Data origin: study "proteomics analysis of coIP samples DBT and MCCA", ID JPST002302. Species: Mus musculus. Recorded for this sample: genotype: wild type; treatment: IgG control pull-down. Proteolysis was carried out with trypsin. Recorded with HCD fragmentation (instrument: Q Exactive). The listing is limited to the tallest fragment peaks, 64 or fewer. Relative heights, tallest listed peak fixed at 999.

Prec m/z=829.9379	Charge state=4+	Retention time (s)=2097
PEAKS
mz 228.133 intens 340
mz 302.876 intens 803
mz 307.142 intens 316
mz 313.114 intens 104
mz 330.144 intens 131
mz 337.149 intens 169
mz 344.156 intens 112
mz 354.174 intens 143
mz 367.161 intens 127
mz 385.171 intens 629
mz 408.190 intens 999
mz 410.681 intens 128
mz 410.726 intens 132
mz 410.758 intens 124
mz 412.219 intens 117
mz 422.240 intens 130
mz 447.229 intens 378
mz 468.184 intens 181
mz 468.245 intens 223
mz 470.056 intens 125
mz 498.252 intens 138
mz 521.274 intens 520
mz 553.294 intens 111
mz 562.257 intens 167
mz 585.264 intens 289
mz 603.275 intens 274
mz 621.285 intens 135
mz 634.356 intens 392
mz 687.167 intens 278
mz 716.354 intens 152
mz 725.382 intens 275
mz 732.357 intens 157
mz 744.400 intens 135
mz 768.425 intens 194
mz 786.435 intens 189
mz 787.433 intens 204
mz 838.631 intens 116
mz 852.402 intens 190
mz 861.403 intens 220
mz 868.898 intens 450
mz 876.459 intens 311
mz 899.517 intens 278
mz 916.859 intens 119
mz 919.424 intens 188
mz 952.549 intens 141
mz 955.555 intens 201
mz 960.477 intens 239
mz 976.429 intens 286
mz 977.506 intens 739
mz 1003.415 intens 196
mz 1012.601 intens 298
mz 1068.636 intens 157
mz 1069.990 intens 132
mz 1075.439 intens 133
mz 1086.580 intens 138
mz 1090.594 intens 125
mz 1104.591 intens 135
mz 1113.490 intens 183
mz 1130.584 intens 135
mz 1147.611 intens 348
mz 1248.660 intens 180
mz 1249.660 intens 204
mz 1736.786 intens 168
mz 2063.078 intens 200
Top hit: EAFSSVIIKEPQIEPTADLTGITNQLITC(cam)K 0.90
Calculated mass: 3315.7272 Da; Intensity explained: 44%; Bonds covered: 11 of 29; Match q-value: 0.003; From protein: Titin (Ttn, A2ASS6); Protein's organism: Mus musculus
Assignments: 307.142 -> y2, 330.144 -> b3-H2O, 344.156 -> int(TNQ), 385.171 -> int(PTAD), 408.190 -> y3, 468.245 -> int(EPQI), 498.252 -> int(PTADL), 521.274 -> y4, 603.275 -> b6-H2O, 621.285 -> b6, 634.356 -> y5, 716.354 -> b7-H2O, 744.400 -> y6-H2O, 876.459 -> y7, 960.477 -> y8-NH3, 977.506 -> y8, 1086.580 -> b10-H2O, 1090.594 -> y9, 1104.591 -> b10, 1130.584 -> y10-NH3, 1147.611 -> y10, 1248.660 -> y11, 1249.660 -> y11 isotope